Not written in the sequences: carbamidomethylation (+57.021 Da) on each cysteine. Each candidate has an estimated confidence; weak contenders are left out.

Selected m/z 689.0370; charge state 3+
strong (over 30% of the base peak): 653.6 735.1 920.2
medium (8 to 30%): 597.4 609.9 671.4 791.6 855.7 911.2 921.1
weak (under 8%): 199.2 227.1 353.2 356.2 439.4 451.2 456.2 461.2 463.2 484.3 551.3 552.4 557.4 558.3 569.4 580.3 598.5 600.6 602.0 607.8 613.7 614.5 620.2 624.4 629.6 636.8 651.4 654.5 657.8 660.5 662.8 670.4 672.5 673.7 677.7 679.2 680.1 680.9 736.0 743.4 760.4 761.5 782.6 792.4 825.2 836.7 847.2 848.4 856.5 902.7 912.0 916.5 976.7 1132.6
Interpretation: LIEQLYSPVRFEESINK
Confidence: confident
PTMs: none
Precursor mass error: +0.0 ppm
From protein: Malonyl CoA-acyl carrier protein transacylase (fabD, P71019)
Position in protein: 247-263
Species: Bacillus subtilis
Residues the ladder does not order: P8-K17
Fragment annotation:
609.9 → y10++
653.6 → y11++
735.1 → y12++
791.6 → y13++
855.7 → y14++
920.2 → y15++
976.7 → y16++
227.1 → b2+
484.3 → b4+
597.4 → b5+
760.4 → b6+
552.4 → y9-H2O++
911.2 → y15-H2O++
580.3 → b5-NH3+
199.2 → a2+
569.4 → a5+
598.5 → b5+ M+1
761.5 → b6+ M+1

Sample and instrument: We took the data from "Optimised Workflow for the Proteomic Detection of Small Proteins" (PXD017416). The sample comes from Bacillus subtilis subsp. subtilis str. 168. Conditions of this sample: strain: 168 trp+; material: cells (intracellular proteins); extract: Lys-C digest; method: LTQ Orbitrap Elite, CID. Dissociation method: CID. Low-resolution MS/MS; allow 0.5 m/z on fragment masses.